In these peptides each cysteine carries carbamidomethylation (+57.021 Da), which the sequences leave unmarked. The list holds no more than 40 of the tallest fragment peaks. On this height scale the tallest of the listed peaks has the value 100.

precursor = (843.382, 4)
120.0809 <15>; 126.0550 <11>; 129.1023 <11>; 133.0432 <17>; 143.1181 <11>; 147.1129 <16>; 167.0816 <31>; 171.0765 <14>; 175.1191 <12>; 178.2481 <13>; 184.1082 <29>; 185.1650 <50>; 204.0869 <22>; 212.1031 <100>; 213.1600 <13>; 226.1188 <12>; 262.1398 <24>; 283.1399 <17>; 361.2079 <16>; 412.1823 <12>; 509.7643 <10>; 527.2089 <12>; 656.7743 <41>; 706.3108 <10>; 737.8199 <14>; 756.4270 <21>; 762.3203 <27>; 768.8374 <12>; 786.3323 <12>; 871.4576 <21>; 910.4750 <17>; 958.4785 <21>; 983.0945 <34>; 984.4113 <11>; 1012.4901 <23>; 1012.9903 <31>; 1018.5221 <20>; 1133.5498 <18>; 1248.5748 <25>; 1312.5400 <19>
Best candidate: LVPNPGQEDADRDGVGDVCQDDFDAD(-h2o)KVVDK, probability 35%
Annotation:
185.1650  a2+
983.0945  y27+++
1248.5748  y11+
262.1398  y2+
756.4270  y7+
871.4576  y8+
1018.5221  y9+
1133.5498  y10+
283.1399  internal-PGQ
133.0432  imm. C(cam)
147.1129  y1+
361.2079  y3+
120.0809  imm. F
213.1600  b2+
527.2089  internal-PGQED
768.8374  y13++
412.1823  internal-PGQE
129.1023  y1-H2O+
509.7643  y9++

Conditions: Sample species: Homo sapiens. Sample conditions: material: intervertebral disc; extract: 4M guanidine hydrochloride extract, tryptic peptides; fraction: high pH reversed-phase fraction 2. Digestion was done with trypsin. The measurements used Orbitrap Fusion Lumos as the mass spectrometer and HCD for fragmentation.